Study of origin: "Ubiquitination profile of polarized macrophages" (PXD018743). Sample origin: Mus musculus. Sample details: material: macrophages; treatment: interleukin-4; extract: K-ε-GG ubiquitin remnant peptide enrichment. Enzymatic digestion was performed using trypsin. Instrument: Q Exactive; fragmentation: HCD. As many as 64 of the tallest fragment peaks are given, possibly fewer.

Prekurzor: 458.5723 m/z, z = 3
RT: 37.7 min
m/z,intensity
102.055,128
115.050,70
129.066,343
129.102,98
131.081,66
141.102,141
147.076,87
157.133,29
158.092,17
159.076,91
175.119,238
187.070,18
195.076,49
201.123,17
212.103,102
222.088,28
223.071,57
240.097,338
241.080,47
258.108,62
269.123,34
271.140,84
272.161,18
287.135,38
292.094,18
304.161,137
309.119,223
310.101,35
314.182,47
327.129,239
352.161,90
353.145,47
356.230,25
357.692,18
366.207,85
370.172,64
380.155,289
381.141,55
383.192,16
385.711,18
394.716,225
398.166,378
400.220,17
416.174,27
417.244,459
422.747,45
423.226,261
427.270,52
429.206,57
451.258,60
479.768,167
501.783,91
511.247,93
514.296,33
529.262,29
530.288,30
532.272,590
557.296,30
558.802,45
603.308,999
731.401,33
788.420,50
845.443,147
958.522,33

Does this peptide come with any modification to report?
Yes (a diglycine remnant of ubiquitin on K6).

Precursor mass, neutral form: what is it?
Result 1372.695 Da; calc: (m/z − 1.00728) × 3.

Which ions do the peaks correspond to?
102.055  a1
131.081  int SA-CO
158.092  y1-NH3
159.076  int SA
175.119  y1
187.070  int AD
240.097  b2-H2O
241.080  b2-NH3
258.108  b2
272.161  int SAL
287.135  y2-NH3
304.161  y2
314.182  int K(gg)A
327.129  b3-H2O
356.230  int LK(gg)
398.166  b4-H2O
400.220  y3-NH3
416.174  b4
417.244  y3
423.226  y6++
429.206  int K(gg)AD
479.768  y7++
511.247  b5-H2O
514.296  int SALK(gg)
529.262  b5
532.272  y4
558.802  y9++
603.308  y5
845.443  y6
958.522  y7

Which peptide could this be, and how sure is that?
EQSALK(gg)ADLER
Posterior probability: 0.99

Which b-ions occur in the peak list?
b2, b4 and b5.